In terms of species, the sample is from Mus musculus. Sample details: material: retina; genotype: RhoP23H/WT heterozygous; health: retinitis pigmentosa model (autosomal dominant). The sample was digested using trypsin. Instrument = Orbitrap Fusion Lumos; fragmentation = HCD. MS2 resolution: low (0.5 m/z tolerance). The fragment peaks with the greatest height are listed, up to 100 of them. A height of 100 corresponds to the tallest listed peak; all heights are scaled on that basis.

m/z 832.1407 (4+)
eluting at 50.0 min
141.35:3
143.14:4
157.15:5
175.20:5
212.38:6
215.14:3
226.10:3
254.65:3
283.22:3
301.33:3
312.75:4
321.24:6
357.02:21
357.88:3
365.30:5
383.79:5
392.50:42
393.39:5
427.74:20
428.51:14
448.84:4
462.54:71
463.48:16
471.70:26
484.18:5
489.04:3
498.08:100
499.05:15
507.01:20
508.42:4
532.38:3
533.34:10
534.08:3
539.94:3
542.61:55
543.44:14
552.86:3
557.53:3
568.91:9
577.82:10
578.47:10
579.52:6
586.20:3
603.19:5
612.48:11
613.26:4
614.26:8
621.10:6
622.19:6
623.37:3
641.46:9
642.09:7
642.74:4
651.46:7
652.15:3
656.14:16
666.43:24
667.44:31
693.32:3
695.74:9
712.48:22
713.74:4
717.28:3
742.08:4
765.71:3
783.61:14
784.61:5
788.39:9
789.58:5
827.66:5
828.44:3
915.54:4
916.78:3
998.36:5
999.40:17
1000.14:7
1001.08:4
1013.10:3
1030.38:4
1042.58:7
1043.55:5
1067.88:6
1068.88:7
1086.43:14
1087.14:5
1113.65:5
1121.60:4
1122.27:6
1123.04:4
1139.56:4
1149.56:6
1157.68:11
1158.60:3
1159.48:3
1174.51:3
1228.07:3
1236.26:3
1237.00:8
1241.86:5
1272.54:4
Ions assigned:
  175.20 y1
  651.46 y5
  788.39 y6
  1272.54 y10
  999.40 y19 2+
  666.43 y19 3+
  1042.58 y20 2+
  695.74 y20 3+
  1086.43 y21 2+
  1121.60 y22 2+
  1236.26 y25 2+
  641.46 b7
  712.48 b8
  357.02 b8 2+
  783.61 b9
  392.50 b9 2+
  427.74 b10 2+
  471.70 b11 2+
  507.01 b12 2+
  542.61 b13 2+
  577.82 b14 2+
  1241.86 b15
  462.54 b11-H2O 2+
  498.08 b12-H2O 2+
  784.61 b9 M+1
  789.58 y6 M+1
Peptide call: RPAASSAAAASAAASSPAGGGGEAQELLEHC(+57.02)GVC(+57.02)R selected as M+1
ID confidence: tentative, 50%
Next best: RPAASSAAAASAAASSPAGGGGEAQ(+0.98)ELLEHC(+57.02)GVC(+57.02)R [doubtful, 30%]
Observed mass: 3324.534 Da (M+1 peak)